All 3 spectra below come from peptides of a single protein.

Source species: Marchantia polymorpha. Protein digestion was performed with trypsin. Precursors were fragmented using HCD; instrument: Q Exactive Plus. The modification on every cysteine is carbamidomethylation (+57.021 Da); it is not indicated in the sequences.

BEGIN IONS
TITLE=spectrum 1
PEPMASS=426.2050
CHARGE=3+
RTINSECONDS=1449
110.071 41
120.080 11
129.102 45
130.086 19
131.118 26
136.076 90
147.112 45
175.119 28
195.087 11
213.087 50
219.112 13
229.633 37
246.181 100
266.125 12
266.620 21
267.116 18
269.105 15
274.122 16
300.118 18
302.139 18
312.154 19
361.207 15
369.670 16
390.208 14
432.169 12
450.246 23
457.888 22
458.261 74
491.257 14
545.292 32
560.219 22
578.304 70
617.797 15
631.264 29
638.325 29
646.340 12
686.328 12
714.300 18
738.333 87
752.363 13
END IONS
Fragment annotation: 147.112 -> y1+; 246.181 -> y2+; 361.207 -> y3+; 458.261 -> y4+; 229.633 -> y4++; 545.292 -> y5+; 646.340 -> y6+; 432.169 -> b3+; 631.264 -> b6+; 129.102 -> y1-H2O+; 130.086 -> y1-NH3+; 714.300 -> b7-H2O+; 267.116 -> a2+; 195.087 -> int. HG; 213.087 -> int. PD; 266.125 -> int. HGA; 269.105 -> int. MH; 300.118 -> int. SPD; 312.154 -> int. PDV; 110.071 -> Imm-H; 136.076 -> Imm-Y
Peptide: YMHGAATSPDVK
Confidence: near certain, 99%
Probably mixed in: VNFTSQR [z=2] - 175.119 -> y1+; 390.208 -> y3+; 491.257 -> y4+; 638.325 -> y5+; 752.363 -> y6+

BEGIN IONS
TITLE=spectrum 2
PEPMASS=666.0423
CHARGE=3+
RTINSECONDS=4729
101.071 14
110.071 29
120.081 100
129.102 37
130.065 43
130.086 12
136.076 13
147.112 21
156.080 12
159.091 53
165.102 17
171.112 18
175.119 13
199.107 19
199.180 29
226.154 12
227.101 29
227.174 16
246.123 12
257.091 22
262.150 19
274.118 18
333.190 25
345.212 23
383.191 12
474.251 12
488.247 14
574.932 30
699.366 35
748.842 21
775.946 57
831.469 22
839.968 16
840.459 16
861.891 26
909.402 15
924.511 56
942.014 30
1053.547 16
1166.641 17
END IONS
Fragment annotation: 147.112 -> y1+; 345.212 -> y3+; 474.251 -> y4+; 699.366 -> y6+; 924.511 -> y8+; 1053.547 -> y9+; 1166.641 -> y10+; 775.946 -> y14++; 839.968 -> y15++; 942.014 -> y17++; 171.112 -> b2+; 129.102 -> y1-H2O+; 130.086 -> y1-NH3+; 199.107 -> int. PT; 199.180 -> int. LL-CO; 226.154 -> int. PK; 227.101 -> int. EP; 227.174 -> int. LL; 101.071 -> Imm-Q; 120.081 -> Imm-F
Peptide: IGFQGTLLLEPKPQEPTK
Confidence: near certain, 99%

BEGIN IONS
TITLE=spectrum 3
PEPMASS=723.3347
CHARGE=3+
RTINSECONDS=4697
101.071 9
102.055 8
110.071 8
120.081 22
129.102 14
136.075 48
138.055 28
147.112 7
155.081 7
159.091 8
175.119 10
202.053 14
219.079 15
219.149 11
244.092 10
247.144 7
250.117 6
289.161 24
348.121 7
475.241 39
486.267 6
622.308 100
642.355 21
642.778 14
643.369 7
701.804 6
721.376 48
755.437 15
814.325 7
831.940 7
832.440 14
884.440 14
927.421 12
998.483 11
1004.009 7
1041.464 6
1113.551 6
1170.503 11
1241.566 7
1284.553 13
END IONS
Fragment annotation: 175.119 -> y1+; 289.161 -> y3+; 475.241 -> y4+; 622.308 -> y5+; 721.376 -> y6+; 884.440 -> y7+; 998.483 -> y8+; 1241.566 -> y11+; 219.079 -> b2+; 348.121 -> b3+; 927.421 -> b8+; 1041.464 -> b10+; 1170.503 -> b11+; 1284.553 -> b12+; 642.778 -> b12++; 155.081 -> b2-CH4SO+; 219.149 -> int. VF-CO; 244.092 -> int. EN; 247.144 -> int. VF; 102.055 -> Imm-E; 110.071 -> Imm-H; 120.081 -> Imm-F; 136.075 -> Imm-Y; 159.091 -> Imm-W
Peptide: AM[+15.9949]EVTHELGGENYVFWGGR
Confidence: near certain, 99%

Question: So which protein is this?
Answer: Xylose isomerase (AXG93_4697s1180, A0A176VQA8).

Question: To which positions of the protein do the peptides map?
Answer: YMHGAATSPDVK (209-220), AMEVTHELGGENYVFWGGR (232-250), IGFQGTLLLEPKPQEPTK (282-299).

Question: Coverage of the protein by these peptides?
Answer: 49 of its 533 residues (9%).